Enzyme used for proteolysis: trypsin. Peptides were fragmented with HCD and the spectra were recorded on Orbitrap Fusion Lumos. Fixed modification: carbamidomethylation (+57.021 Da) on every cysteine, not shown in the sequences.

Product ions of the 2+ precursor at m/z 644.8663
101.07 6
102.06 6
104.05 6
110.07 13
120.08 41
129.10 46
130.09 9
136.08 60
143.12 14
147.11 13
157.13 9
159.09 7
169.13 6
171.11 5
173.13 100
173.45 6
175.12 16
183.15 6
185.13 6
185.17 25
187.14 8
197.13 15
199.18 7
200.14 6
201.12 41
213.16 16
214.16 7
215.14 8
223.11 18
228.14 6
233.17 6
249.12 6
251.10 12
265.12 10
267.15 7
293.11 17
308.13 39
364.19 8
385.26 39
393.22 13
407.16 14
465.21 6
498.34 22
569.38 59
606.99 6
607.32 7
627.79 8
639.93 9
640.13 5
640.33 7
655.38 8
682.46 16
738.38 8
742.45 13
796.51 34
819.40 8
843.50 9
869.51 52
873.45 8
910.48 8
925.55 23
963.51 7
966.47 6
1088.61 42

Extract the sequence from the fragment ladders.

The precursor, m/z 644.8663 with charge state 2+, has neutral mass 1287.718 Da.

y-ion ladder, read starting at the C-terminus, from H2O plus a proton (19.018):
y1 175.12: +156.10 = R
y3 385.26: +210.14 = perhaps L/I + P (order unknown)
y4 498.34: +113.08 = L/I
y5 569.38: +71.04 = A
y6 682.46: +113.08 = L/I
y7 796.51: +114.05 = N
y8 925.55: +129.04 = E
y9 1088.61: +163.06 = Y
From the final y ion to the full peptide (MH+): 200.12 = perhaps L/I + S, or T + V (order unknown)

From a start of one proton (1.007), the b ions read from the N-terminal end:
b2 201.12: +200.11 = perhaps L/I + S, or T + V (order unknown)
b3 364.19: +163.07 = Y

These steps get as far as [gap 200.11]YENLAL[gap 210.14]R, leaving the gaps open. L is written for L/I.

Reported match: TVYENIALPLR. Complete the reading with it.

200.11 = TV (calculated 200.116)
210.14 = PL (calculated 210.137)
Total: 1287.719 Da calculated, 1287.718 Da from the precursor.

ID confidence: firm
Fragment ions: 102.06 = immonium E, 136.08 = immonium Y, 157.13 = int IA-CO, 173.13 = a2, 175.12 = y1, 185.13 = int IA, 200.14 = int NI-CO, 201.12 = b2, 228.14 = int NI, 265.12 = int YE-CO, 293.11 = int YE, 364.19 = b3, 385.26 = y3, 407.16 = int YEN, 498.34 = y4, 569.38 = y5, 682.46 = y6, 796.51 = y7, 925.55 = y8, 1088.61 = y9